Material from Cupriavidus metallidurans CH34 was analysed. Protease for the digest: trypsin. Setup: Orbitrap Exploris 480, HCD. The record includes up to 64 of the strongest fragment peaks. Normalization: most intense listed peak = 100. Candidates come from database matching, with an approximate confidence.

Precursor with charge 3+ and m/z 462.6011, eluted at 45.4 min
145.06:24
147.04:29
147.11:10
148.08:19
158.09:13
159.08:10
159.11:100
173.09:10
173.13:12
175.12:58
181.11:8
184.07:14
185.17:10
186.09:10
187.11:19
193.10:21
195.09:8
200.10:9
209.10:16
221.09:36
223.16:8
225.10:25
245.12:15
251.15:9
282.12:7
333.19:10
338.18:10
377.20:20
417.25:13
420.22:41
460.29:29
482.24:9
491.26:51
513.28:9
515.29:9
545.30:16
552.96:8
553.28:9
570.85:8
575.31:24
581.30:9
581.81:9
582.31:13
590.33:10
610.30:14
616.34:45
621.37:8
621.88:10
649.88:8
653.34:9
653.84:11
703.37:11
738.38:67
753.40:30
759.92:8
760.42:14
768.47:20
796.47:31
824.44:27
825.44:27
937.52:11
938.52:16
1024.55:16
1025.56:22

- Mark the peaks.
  [(145.06, "b2"), (158.09, "y1-NH3"), (175.12, "y1"), (245.12, "y2-NH3"), (333.19, "y3"), (420.22, "y4"), (491.26, "y5"), (515.29, "b5"), (570.85, "y11++"), (590.33, "y6"), (621.37, "y12++"), (649.88, "y13++"), (768.47, "a8"), (796.47, "b8")]

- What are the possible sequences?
  SGTLRPLAVASASR
How sure: high, 99%
Another precursor seems to contribute: YGAGSGASHLVSGHSLAHAQLER, 5+, precursor 461.83. Ions: b2 221.09, y3 417.25, y4 545.30, y5 616.34, y6 753.40, y7 824.44, y8 937.52, y9 1024.55